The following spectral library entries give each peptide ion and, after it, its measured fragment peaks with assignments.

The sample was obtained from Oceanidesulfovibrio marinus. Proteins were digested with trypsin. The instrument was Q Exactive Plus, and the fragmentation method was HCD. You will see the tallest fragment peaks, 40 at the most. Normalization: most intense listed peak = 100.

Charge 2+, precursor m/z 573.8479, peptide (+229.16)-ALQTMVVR
104.053; 8 imm M
120.081; 8
136.076; 14
158.092; 10 y(1)-NH3
159.100; 4
175.119; 57 y(1)
220.472; 4
230.170; 25 whole tag
257.160; 7 y(2)-NH3
273.212; 6 a(1)
301.207; 8 b(1)
305.160; 5
376.276; 8
414.291; 5 b(2)
459.267; 6
477.323; 6
515.302; 20
529.318; 9
541.795; 100
551.833; 5
568.287; 10
619.319; 10
643.397; 11 b(4)
650.371; 8
678.366; 6
688.337; 10
733.404; 4 y(6)
761.405; 5
774.437; 13 b(5)
802.424; 4
803.410; 9
804.411; 9
846.486; 6 y(7)
873.506; 11 b(6)
917.514; 4
925.461; 6
966.436; 4
988.563; 13
989.567; 13
992.573; 8
Confidence in the match: secure

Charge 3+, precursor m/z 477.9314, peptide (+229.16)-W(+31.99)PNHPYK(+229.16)
100.112; 80
110.071; 100 imm H
120.081; 28
166.052; 19
171.076; 78
175.119; 47
189.087; 14
219.149; 36
222.182; 24
230.170; 76 whole tag
233.128; 16
247.144; 15
253.085; 53
257.165; 25
273.212; 11
306.699; 64
318.699; 42 y(3)^2+
320.697; 12
376.275; 76 y(1)
405.732; 12
436.230; 27
445.285; 20
448.238; 54 b(1)
457.297; 14
492.233; 12
518.299; 17
539.338; 41 y(2)
579.295; 18
605.315; 29
612.390; 29
636.390; 59 y(3)
640.384; 36
659.333; 54 b(3)
704.384; 23
709.377; 15
780.440; 12
796.449; 33
797.441; 36
799.446; 24
825.416; 38
Confidence in the match: probable

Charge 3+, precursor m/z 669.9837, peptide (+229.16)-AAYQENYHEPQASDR
110.071; 67 imm H
136.075; 34 imm Y
175.119; 34 y(1)
214.052; 4
220.284; 11
230.169; 5 whole tag
239.113; 4 internal HE-CO
267.108; 12 internal HE
301.206; 5 b(1)
355.068; 5
359.028; 8
360.028; 9
361.026; 11
362.024; 9
372.243; 8 b(2)
396.706; 5
448.213; 5 y(4)
470.217; 10 y(8)^2+
535.260; 5
535.306; 14 b(3)
576.270; 4 y(5)
581.278; 10
589.793; 13
603.789; 22 b(8)^2+
634.667; 14
654.312; 5
659.798; 5 b(9)-NH3^2+
663.365; 14 b(4)
663.978; 5 prec-H2O^3+
664.308; 8 prec-NH3^3+
664.643; 12 prec-NH3^3+ 13C
668.311; 24 b(9)^2+
673.325; 100 y(6)
784.357; 7 y(7)-H2O
792.407; 15 b(5)
802.368; 25 y(7)
906.451; 26 b(6)
939.427; 15 y(8)
1041.518; 6 a(7)
1069.514; 26 b(7)
Confidence in the match: secure